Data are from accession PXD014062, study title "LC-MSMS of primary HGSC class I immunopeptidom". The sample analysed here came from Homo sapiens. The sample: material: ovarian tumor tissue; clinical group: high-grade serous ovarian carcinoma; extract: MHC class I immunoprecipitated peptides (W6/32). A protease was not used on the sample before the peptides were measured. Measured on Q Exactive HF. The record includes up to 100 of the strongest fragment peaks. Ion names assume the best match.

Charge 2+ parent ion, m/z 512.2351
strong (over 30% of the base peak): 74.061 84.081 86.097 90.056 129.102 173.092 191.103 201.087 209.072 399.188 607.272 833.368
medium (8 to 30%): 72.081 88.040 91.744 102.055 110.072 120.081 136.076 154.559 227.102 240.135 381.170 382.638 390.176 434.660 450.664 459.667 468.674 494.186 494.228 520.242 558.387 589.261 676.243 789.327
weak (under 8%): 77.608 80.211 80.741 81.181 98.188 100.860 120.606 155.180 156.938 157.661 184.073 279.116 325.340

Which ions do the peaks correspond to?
{"y1 +A": 90.056, "y2 +T": 191.103, "b4": 520.242, "b5 +S": 607.272, "b7 +PE": 833.368, "y2-H2O": 173.092, "y4-H2O": 399.188, "b2-H2O": 240.135, "b5-H2O": 589.261, "immonium T": 74.061, "immonium K-NH3": 84.081, "immonium D": 88.040, "immonium E": 102.055, "immonium F": 120.081}

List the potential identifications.
KEFDSPETA [almost certain, 99%]

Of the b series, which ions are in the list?
b4, b5 and b7.

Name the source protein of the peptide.
RCC1 and BTB domain-containing protein 1 (RCBTB1, Q8NDN9), residues 362 to 370.

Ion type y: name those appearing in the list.
y1 and y2.